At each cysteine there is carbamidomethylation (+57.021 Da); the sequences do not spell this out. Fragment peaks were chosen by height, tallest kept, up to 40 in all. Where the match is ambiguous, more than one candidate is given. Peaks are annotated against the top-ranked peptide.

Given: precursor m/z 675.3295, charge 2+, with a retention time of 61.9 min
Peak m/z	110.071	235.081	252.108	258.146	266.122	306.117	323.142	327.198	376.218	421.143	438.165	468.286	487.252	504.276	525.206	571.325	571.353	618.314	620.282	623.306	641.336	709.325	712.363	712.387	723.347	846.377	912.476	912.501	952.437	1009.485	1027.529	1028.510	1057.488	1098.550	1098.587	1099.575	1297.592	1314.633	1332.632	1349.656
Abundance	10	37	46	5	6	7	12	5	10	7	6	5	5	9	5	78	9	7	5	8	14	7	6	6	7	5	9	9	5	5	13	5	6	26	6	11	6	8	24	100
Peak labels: Imm-H (110.071); b2-NH3 (235.081); b2 (252.108); y2-NH3 (258.146); int. HQ (266.122); b3-NH3 (306.117); b3 (323.142); y3 (376.218); b4-NH3 (421.143); b4 (438.165); y4-NH3 (487.252); y4 (504.276); b5 (525.206); y11++ (618.314); b6-H2O (620.282); y5 (641.336); b7 (709.325); y6 (712.363); b8 (846.377); y8 (912.501); y9 (1027.529); b10-H2O (1057.488); y10 (1098.550); prec (1349.656)
Ranked matches: {"NHADSLAHQTQK": "confident"}
Molecular formula: C55H88N20O20
Matched intensity: 65%
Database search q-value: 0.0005
Protein match: Chaperone protein DnaK (dnaK, P55994)
Protein positions: 531-542
Taxon: Helicobacter pylori
Observed mass: 1348.644 Da
Stretches of unproven order: T10-K12

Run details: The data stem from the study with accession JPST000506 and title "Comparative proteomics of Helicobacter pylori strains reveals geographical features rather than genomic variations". Experimental condition: organism: Helicobacter pylori. The proteins were cleaved with trypsin.